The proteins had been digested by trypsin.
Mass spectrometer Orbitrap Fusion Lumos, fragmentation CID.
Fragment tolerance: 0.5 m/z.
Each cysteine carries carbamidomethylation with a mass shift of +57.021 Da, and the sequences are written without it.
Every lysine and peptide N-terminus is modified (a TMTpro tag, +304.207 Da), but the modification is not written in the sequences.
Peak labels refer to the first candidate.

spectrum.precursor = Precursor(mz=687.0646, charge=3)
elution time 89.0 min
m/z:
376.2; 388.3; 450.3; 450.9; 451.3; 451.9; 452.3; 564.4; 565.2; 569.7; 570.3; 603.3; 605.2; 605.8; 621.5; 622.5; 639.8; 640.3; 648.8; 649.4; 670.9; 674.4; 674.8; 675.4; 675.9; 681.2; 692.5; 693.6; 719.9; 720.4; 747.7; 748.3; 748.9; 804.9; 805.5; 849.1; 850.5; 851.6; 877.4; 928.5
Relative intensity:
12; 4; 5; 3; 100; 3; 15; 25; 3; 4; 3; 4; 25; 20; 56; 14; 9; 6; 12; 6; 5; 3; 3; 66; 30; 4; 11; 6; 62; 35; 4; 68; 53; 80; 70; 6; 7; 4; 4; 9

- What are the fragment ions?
  376.2 b1, 451.3 y1, 564.4 y2, 569.7 b8++, 605.2 b9++, 621.5 y3, 622.5 y3 isotope, 639.8 b10-H2O++, 648.8 b10++, 674.4 y4-H2O, 675.4 b11-H2O++, 692.5 y4, 693.6 y4 isotope, 719.9 b12++, 748.3 b13++, 804.9 b14++, 850.5 y6, 851.6 y6 isotope, 928.5 b6

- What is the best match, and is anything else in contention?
  APGPWDPLASAAGLK [0.99]

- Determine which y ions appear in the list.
  y1, y2, y3, y4 and y6.

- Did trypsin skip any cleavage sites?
  Missed sites: 0.